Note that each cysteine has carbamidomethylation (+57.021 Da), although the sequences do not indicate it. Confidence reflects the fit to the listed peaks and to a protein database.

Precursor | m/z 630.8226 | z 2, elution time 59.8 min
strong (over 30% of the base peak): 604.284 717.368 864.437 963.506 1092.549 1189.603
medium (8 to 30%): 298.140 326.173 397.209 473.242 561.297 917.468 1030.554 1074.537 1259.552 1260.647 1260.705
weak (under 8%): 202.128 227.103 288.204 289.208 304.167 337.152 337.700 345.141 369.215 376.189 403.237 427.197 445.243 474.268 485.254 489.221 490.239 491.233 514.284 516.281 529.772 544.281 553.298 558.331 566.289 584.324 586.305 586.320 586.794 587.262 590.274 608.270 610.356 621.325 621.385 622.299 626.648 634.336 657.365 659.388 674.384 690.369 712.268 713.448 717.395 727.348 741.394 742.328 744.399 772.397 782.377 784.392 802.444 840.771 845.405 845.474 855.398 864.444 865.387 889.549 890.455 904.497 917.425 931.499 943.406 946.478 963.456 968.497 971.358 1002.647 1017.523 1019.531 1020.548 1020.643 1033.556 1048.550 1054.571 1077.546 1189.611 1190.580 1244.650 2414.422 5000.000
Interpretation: APEVFINWER (99%)
Calculated monoisotopic mass: 1259.6299 Da; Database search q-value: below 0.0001; Observed mass: 1259.631 Da; Order not shown by the fragments: W8-R10
Explained peaks:
| m/z | ion |
|---|---|
| 227.103 | int PE |
| 298.140 | b3 |
| 326.173 | int PEV |
| 369.215 | a4 |
| 376.189 | int EVF |
| 397.209 | b4 |
| 473.242 | int PEVF |
| 474.268 | int VFIN |
| 490.239 | y3 |
| 516.281 | a5 |
| 544.281 | b5 |
| 586.305 | y9-H2O^2+ |
| 586.320 | int PEVFI |
| 586.794 | y9-NH3^2+ |
| 587.262 | y4-NH3 |
| 604.284 | y4 |
| 657.365 | b6 |
| 717.368 | y5 |
| 864.437 | y6 |
| 946.478 | y7-NH3 |
| 963.506 | y7 |
| 1074.537 | y8-H2O |
| 1092.549 | y8 |
| 1189.603 | y9 |
| 1260.647 | precursor |

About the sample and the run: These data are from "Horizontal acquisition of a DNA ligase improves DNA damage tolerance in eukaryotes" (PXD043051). The origin of the sample is Adineta vaga. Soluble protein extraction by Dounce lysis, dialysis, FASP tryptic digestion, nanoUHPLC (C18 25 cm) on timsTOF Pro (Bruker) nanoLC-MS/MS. Sample conditions: material: whole animal soluble protein extract. Proteolysis was carried out with trypsin. The peptides were measured on timsTOF Pro.